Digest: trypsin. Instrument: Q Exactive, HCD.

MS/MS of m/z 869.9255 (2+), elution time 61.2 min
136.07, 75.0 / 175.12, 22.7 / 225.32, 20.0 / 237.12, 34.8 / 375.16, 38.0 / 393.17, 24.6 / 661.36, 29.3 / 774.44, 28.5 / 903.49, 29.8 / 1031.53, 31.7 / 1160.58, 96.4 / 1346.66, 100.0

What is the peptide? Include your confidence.
- YTQWEQEINSLTAR, probability 0.99

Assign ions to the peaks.
  175.12 y1
  661.36 y6
  774.44 y7
  903.49 y8
  1031.53 y9
  1160.58 y10
  1346.66 y11
  393.17 b3
  375.16 b3-18
  237.12 a2
  136.07 Imm-Y